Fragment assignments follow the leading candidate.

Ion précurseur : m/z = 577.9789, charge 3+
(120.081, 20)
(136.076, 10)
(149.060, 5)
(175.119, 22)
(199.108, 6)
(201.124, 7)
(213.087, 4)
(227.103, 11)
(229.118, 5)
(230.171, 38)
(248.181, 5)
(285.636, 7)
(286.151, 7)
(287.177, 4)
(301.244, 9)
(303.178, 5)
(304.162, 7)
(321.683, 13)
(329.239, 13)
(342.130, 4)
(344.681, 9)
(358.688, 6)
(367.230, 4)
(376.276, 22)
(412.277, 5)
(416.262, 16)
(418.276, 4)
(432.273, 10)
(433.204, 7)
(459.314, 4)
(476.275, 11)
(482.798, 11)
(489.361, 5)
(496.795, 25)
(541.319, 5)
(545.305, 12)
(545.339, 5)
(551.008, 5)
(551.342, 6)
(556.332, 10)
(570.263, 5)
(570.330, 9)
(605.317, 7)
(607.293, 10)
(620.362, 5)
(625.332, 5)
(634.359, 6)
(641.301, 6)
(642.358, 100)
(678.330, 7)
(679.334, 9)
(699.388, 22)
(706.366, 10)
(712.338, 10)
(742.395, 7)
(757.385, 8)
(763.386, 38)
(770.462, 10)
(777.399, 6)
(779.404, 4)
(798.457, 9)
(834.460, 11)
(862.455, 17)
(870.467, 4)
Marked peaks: {"y(1)": 175.119, "PE-CO internal": 199.108, "ID-CO internal": 201.124, "DP internal": 213.087, "PE internal": 227.103, "ID internal": 229.118, "cleaved tag": 230.171, "y(2)-NH3": 286.151, "a(1)": 301.244, "y(2)": 303.178, "y(5)²⁺": 321.683, "b(1)": 329.239, "DPE internal": 342.130, "b(2)-CH4SO": 412.277, "y(3)": 416.262, "b(2)": 476.275, "b(3)-CH4SO": 541.319, "y(4)": 545.305, "b(3)": 605.317, "y(5)-NH3": 625.332, "y(5)": 642.358, "b(5)-CH4SO": 699.388, "b(4)": 706.366, "y(6)": 757.385, "b(5)": 763.386, "b(6)-CH4SO": 798.457, "a(6)": 834.460, "b(6)": 862.455, "y(7)": 870.467}
Match: (tmt)-VM(ox)ETGVIDPEIQR - 0.99
Modified residues: a TMT 6/10/11-plex tag on the N-terminus and oxidation on M2; Share of listed intensity explained: 60%; Bond coverage: 12 of 12; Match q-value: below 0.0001; From protein: Contactin-associated protein 1 (Cntnap1, O54991); Position in protein: 1189-1201; Protein's organism: Mus musculus

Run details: Organism(s): Mus musculus. The proteins underwent trypsin digestion. Note that the instrument was Orbitrap Fusion Lumos.